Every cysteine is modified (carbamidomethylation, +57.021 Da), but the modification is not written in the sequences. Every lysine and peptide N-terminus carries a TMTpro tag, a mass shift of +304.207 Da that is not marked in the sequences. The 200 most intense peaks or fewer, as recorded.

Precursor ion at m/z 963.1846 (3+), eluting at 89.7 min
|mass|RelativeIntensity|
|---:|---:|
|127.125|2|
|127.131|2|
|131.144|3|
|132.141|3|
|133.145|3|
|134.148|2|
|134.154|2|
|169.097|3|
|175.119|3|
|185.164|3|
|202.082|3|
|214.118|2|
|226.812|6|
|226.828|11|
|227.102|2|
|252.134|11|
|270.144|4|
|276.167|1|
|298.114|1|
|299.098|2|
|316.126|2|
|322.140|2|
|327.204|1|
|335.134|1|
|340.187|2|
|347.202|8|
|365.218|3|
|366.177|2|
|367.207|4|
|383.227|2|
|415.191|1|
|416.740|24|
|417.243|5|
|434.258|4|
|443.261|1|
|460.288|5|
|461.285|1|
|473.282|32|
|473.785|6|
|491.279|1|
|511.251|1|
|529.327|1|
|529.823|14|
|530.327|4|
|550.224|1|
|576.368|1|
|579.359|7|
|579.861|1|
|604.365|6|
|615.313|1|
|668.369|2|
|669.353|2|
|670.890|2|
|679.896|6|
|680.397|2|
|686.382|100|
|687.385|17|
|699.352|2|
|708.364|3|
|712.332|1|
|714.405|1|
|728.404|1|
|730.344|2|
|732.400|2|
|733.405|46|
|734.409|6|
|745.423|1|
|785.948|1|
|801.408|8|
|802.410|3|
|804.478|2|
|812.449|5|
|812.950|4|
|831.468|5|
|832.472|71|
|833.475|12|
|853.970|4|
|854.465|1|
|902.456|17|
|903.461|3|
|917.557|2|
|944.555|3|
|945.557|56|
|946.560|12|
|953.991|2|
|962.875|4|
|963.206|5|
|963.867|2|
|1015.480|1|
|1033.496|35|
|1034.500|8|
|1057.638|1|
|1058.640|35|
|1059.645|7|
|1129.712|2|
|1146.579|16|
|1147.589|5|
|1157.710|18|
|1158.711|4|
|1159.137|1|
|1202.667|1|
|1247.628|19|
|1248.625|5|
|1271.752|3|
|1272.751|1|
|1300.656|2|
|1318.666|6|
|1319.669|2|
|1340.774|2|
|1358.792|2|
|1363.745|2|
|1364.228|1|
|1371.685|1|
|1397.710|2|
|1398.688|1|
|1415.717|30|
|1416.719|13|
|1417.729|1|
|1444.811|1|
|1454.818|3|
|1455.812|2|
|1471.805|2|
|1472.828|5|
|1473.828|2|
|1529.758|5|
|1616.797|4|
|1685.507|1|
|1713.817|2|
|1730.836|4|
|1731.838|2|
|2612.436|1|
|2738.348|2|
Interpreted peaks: 127.125 -> reporter | 127.131 -> reporter | 131.144 -> reporter | 132.141 -> reporter | 133.145 -> reporter | 134.148 -> reporter | 134.154 -> reporter | 169.097 -> int PA | 175.119 -> y1 | 202.082 -> int NS | 214.118 -> int VN | 227.102 -> int PE | 252.134 -> int PAT-H2O | 270.144 -> int PAT | 276.167 -> y2 | 298.114 -> int NSN-H2O | 316.126 -> int NSN | 327.204 -> int LVN | 340.187 -> int PEI | 347.202 -> y3 | 383.227 -> int PATI | 415.191 -> int VNSN | 434.258 -> b1 | 443.261 -> y4-NH3 | 460.288 -> y4 | 491.279 -> b2 | 576.368 -> a3 | 604.365 -> b3 | 615.313 -> y11-H2O(2+) | 668.369 -> y6-H2O | 669.353 -> y6-NH3 | 686.382 -> y6 | 687.385 -> y6 13C | 699.352 -> y13-H2O(2+) | 708.364 -> y13(2+) | 733.405 -> b4 | 734.409 -> b4 13C | 801.408 -> y7 | 802.410 -> y7 13C | 804.478 -> a5 | 832.472 -> b5 | 833.475 -> b5 13C | 902.456 -> y8 | 903.461 -> y8 13C | 917.557 -> a6 | 945.557 -> b6 | 946.560 -> b6 13C | 1015.480 -> y9-H2O | 1033.496 -> y9 | 1034.500 -> y9 13C | 1058.640 -> b7 | 1059.645 -> b7 13C | 1129.712 -> a8 | 1146.579 -> y10 | 1147.589 -> y10 13C | 1157.710 -> b8 | 1158.711 -> b8 13C | 1247.628 -> y11 | 1248.625 -> y11 13C | 1271.752 -> b9 | 1272.751 -> b9 13C | 1300.656 -> y12-H2O | 1318.666 -> y12 | 1319.669 -> y12 13C | 1340.774 -> b10-H2O | 1358.792 -> b10 | 1397.710 -> y13-H2O | 1398.688 -> y13-NH3 | 1415.717 -> y13 | 1416.719 -> y13 13C | 1417.729 -> y13 13C2 | 1454.818 -> b11-H2O | 1455.812 -> b11-H2O 13C | 1472.828 -> b11 | 1473.828 -> b11 13C | 1529.758 -> y14 | 1616.797 -> y15 | 1713.817 -> y16-NH3 | 1730.836 -> y16 | 1731.838 -> y16 13C
Leading candidate: EGLEVILVNSNPATIMTDPEIATR
Certainty: confident
Modifications: only the fixed ones | Calculated monoisotopic mass: 2886.5333 Da | Share of listed intensity explained: 77% | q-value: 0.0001 | Measured neutral mass: 2886.532 Da | Residues whose order the peaks leave open: P19-E20

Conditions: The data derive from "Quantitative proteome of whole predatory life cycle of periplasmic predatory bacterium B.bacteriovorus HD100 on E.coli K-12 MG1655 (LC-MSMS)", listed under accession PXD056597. The sample was prepared from Bdellovibrio bacteriovorus HD100. Digestion was done with trypsin. Which instrument? Orbitrap Fusion Lumos.